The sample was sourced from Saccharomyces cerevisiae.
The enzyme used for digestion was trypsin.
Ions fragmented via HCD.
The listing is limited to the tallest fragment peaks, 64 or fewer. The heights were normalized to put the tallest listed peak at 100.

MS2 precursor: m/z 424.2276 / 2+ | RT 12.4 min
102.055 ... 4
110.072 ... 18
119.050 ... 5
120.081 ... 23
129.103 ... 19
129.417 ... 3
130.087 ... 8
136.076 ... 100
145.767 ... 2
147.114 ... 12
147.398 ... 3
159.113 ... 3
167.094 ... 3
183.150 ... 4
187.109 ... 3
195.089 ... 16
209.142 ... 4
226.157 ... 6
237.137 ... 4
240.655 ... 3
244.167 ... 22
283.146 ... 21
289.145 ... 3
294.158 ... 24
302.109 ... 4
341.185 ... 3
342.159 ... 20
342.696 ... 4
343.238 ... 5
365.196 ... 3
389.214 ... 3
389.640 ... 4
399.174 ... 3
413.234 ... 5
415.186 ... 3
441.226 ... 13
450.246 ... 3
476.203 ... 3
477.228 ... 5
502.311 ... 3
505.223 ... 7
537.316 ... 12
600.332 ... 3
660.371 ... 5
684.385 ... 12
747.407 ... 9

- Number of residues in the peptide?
  Length: 7 residues.

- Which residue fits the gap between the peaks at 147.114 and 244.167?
  They sit 97.053 apart, and that matches proline (P) (residue mass 97.053).

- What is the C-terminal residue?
  K (lysine).

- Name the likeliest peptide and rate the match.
  YFGHVPK
Reliability: near certain

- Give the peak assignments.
  110.072  imm(H)
120.081  imm(F)
129.103  y1-H2O
130.087  y1-NH3
136.076  imm(Y)
147.114  y1
167.094  GH-CO internal
195.089  GH internal
209.142  HV-CO internal
226.157  y2-H2O
237.137  HV internal
240.655  y4²⁺
244.167  y2
283.146  a2
294.158  GHV internal
342.159  FGH internal
342.696  y6²⁺
343.238  y3
441.226  FGHV internal
477.228  a4
505.223  b4
537.316  y5
684.385  y6